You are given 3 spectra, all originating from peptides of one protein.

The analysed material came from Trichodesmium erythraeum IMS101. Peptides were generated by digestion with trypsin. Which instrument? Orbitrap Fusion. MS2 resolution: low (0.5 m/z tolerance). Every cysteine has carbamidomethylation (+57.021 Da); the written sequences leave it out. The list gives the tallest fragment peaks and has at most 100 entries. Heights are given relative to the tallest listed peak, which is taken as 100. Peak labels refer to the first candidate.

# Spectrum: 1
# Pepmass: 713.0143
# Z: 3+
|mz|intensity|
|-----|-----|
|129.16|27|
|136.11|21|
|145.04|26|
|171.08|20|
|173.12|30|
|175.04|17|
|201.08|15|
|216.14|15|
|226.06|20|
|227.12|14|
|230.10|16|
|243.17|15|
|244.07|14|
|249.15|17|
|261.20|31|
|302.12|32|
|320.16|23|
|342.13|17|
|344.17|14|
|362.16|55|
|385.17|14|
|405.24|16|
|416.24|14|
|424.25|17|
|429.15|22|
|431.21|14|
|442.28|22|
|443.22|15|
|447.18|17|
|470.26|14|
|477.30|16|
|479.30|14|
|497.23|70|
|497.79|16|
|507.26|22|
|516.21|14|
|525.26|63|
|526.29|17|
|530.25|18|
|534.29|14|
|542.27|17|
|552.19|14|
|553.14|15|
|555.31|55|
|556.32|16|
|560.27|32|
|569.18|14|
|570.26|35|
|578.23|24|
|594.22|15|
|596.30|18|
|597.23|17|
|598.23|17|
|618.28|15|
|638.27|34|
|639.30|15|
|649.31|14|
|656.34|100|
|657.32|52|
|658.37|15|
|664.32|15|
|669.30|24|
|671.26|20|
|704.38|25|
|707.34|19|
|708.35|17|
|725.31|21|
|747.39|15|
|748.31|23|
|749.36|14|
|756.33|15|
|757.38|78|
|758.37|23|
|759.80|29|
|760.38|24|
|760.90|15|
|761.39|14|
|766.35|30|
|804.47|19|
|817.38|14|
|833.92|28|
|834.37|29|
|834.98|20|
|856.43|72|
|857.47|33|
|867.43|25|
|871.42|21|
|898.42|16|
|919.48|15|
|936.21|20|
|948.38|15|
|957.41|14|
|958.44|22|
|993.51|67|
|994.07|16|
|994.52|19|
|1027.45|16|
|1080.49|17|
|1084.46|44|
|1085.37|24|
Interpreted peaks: [(525.26, "y4"), (362.16, "y3"), (1084.46, "y9"), (638.27, "y5"), (302.12, "b3"), (560.27, "b5-H2O"), (261.20, "y2"), (766.35, "y6"), (173.12, "b2"), (145.04, "a2"), (867.43, "y7"), (1085.37, "y9 isotope"), (578.23, "b5"), (507.26, "y4-H2O"), (725.31, "b6"), (136.11, "imm(Y)"), (526.29, "y4 isotope"), (447.18, "b4-H2O"), (1027.45, "y8"), (639.30, "y5 isotope"), (344.17, "y3-H2O")]
Ranking: {"TAEYLFLSQGCTQIYTNK": "99%"}

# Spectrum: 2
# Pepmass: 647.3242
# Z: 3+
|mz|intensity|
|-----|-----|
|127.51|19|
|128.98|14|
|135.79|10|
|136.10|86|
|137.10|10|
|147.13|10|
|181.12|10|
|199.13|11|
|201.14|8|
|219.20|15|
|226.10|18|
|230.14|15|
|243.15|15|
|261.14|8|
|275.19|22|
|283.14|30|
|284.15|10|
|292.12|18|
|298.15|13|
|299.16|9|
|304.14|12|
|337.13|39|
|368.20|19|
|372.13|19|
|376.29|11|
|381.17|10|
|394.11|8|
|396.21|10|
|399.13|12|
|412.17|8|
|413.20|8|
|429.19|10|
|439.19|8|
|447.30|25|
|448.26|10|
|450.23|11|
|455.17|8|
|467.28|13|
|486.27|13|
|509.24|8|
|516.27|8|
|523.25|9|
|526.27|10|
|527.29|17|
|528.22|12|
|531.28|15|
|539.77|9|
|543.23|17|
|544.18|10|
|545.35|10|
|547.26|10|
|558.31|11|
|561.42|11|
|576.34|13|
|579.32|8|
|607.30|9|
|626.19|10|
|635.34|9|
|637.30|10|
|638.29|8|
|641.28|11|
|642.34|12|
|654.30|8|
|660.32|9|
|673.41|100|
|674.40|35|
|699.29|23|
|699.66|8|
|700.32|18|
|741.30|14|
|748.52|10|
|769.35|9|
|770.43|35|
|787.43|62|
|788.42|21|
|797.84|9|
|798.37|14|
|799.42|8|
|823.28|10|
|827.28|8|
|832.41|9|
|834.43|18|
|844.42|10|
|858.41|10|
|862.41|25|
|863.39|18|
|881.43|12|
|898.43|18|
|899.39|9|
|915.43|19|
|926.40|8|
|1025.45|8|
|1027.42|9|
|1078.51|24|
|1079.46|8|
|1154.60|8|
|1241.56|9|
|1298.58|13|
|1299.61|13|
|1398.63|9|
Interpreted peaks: [(673.41, "y6"), (136.10, "imm(Y)"), (787.43, "y7"), (337.13, "y6++"), (770.43, "y7-NH3"), (674.40, "y6 isotope"), (283.14, "b3"), (447.30, "y4"), (862.41, "b8"), (1078.51, "y9"), (699.29, "b7"), (275.19, "y2"), (788.42, "y7 isotope"), (915.43, "y8"), (368.20, "a4"), (543.23, "b5"), (1298.58, "y11"), (1299.61, "y11 isotope"), (576.34, "y5"), (642.34, "b6"), (376.29, "y3"), (558.31, "y5-H2O"), (396.21, "b4"), (844.42, "b8-H2O"), (147.13, "y1"), (448.26, "y4 isotope"), (526.27, "b5-NH3"), (539.77, "y9++"), (1241.56, "y10"), (1079.46, "y9 isotope"), (699.66, "y12++"), (1025.45, "b9")]
Ranking: {"GPQIM[+15.9949]VGYYQNPEATKK": "99%"}

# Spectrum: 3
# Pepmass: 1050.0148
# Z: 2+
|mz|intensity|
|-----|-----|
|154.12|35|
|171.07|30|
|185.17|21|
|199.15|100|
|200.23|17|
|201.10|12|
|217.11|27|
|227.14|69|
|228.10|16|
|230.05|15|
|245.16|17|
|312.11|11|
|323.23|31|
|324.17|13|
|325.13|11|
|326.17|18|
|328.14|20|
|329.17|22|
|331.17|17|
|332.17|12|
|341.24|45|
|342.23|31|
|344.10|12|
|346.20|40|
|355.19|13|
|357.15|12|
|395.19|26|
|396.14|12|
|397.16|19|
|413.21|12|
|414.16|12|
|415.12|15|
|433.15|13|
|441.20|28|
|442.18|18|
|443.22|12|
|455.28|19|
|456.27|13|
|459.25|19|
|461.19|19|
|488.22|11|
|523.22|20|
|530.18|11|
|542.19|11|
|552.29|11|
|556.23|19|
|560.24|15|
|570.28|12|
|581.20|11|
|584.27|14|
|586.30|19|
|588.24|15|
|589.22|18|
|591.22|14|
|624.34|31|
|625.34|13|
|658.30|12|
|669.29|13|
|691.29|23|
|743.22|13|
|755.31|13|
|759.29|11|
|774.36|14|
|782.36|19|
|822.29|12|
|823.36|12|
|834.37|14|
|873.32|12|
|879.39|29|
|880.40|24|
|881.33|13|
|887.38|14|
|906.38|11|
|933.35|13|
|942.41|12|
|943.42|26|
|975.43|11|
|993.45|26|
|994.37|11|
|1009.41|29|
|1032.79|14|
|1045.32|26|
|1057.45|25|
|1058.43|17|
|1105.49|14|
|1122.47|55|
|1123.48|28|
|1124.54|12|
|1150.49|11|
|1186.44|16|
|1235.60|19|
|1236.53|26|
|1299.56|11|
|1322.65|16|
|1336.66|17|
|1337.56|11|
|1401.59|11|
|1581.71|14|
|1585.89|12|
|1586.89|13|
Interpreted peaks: [(199.15, "a2"), (227.14, "b2"), (624.34, "y5"), (395.19, "y3"), (993.45, "y17++"), (943.42, "y8"), (1057.45, "y9"), (523.22, "y4"), (782.36, "b7-H2O"), (455.28, "b4"), (1058.43, "y9 isotope"), (1186.44, "y10"), (774.36, "y13++"), (625.34, "y5 isotope"), (755.31, "y6"), (552.29, "b5"), (1299.56, "y11")]
Ranking: {"LILDPFTIENGMMTQTM[+15.9949]K": "99%"}

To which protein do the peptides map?
AMP-dependent synthetase and ligase (Tery_1829, Q114I9).

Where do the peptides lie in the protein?
TAEYLFLSQGCTQIYTNK (265-282), GPQIMVGYYQNPEATKK (474-490), LILDPFTIENGMMTQTMK (621-638).

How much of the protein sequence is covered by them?
8% of the sequence (53 out of 657 residues).